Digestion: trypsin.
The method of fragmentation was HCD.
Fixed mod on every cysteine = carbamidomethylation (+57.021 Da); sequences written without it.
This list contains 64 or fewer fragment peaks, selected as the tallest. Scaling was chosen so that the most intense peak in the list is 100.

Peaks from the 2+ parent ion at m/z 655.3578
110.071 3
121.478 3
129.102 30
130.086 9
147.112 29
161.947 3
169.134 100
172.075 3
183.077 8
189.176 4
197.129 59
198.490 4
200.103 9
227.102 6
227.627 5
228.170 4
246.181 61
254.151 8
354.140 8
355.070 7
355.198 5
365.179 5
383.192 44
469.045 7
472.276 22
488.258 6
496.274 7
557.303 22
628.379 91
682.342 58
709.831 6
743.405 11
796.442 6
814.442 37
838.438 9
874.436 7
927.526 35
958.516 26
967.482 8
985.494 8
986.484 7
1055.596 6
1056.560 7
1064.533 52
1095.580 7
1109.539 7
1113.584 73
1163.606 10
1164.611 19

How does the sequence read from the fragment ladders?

Precursor at m/z 655.3578 and 2+, hence neutral mass 1308.701 Da.

With water plus a proton (19.018) as the starting point, the y ladder from the C-terminus reads:
y1 147.112: +128.094 = K
y2 246.181: +99.069 = V
y4 472.276: +226.095 = perhaps E + P (order unknown)
y5 628.379: +156.103 = R
y6 743.405: +115.026 = D
y7 814.442: +71.037 = A
y8 927.526: +113.084 = L/I
y9 1056.560: +129.034 = a mass that would fit E
y10 1113.584: +57.024 = G
From the last y ion to the intact peptide (MH+): 196.12 = perhaps P + V (order unknown)

b ladder (N-terminus first), start = proton (1.007):
b2 197.129: +196.122 = perhaps P + V (order unknown)
b3 254.151: +57.022 = G
b4 383.192: +129.041 = a mass that would fit E
b5 496.274: +113.082 = L/I
b 682.342: +186.068 = perhaps W, or A + D, or E + G (order unknown)
b 838.438: +156.096 = R
b 1064.533: +226.095 = perhaps E + P (order unknown)
b 1163.606: +99.073 = V
Difference between MH+ less water and the last b ion: 128.09 = K

Partial sequence: {196.122}G{129.041}LADR{226.095}VK. Leu and Ile weigh the same, so both are written L.

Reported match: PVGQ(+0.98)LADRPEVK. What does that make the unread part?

PV weighs 196.121, for the gap of 196.122.
Q(+0.98) weighs 129.043, for the gap of 129.041.
PE weighs 226.095, for the gap of 226.095.
Peptide mass: 1308.704 Da (calculated).

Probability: 0.99
Peak labels:
* 147.112 = y1
* 246.181 = y2
* 472.276 = y4
* 628.379 = y5
* 743.405 = y6
* 814.442 = y7
* 927.526 = y8
* 1056.560 = y9
* 1113.584 = y10
* 557.303 = y10++
* 197.129 = b2
* 254.151 = b3
* 383.192 = b4
* 496.274 = b5
* 682.342 = b7
* 838.438 = b8
* 1064.533 = b10
* 1163.606 = b11
* 129.102 = y1-H2O
* 130.086 = y1-NH3
* 228.170 = y2-H2O
* 796.442 = y7-H2O
* 1095.580 = y10-H2O
* 365.179 = b4-H2O
* 169.134 = a2
* 355.198 = a4
* 227.102 = int. PE